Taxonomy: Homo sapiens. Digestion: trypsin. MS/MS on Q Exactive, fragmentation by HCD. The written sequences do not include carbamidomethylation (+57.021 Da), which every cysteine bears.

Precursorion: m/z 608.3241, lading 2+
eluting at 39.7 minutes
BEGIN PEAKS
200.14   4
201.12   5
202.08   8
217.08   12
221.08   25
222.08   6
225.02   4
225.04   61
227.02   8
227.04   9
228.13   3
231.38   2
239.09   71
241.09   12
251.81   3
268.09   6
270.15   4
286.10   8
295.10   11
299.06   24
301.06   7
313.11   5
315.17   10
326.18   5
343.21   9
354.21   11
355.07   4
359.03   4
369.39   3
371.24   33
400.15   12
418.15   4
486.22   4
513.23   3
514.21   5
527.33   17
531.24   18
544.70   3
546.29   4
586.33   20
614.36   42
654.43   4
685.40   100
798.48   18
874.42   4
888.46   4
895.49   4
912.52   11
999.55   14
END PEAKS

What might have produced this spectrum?
1. DTSNLASGVPVR, probability 0.99

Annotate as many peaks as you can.
371.24 y(3), 527.33 y(5), 614.36 y(6), 685.40 y(7), 798.48 y(8), 912.52 y(9), 999.55 y(10), 217.08 b(2), 418.15 b(4), 531.24 b(5), 354.21 y(3)-17, 895.49 y(9)-17, 286.10 b(3)-18, 400.15 b(4)-18, 513.23 b(5)-18, 514.21 b(5)-17, 200.14 int(NL-28), 202.08 int(SN), 228.13 int(NL), 315.17 int(SNL)